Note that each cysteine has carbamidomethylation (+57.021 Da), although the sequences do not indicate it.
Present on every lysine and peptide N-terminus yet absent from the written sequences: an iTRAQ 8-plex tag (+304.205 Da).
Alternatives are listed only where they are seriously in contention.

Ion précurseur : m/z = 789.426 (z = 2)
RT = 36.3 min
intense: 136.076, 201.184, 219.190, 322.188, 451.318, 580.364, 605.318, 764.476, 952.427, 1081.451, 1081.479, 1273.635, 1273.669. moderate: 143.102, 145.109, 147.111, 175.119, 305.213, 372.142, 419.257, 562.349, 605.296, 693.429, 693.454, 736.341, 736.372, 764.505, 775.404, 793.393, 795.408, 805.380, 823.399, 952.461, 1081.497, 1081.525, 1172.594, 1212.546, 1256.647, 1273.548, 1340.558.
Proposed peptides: {"TFTVSSTLDFR": "90%"}
Monoisotopic mass: 1576.8404 Da | Matched intensity: 14% | Backbone bonds with an ion: 3 of 10 | Source protein: Cell adhesion molecule 2 (CADM2, A0ABI7VX82) | Species: Felis catus | Measured neutral mass: 1576.837 Da
Annotation: y1+ (175.12) | whole tag (305.21) | y2+ (322.19) | y10+ (1172.59) | b9+ (1256.65)

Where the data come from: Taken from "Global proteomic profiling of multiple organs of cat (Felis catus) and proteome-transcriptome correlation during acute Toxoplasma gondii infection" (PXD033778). The biological source of the sample is Felis catus. The sample: time: 7 days post-infection. Digested with trypsin. Instrument | TripleTOF 5600.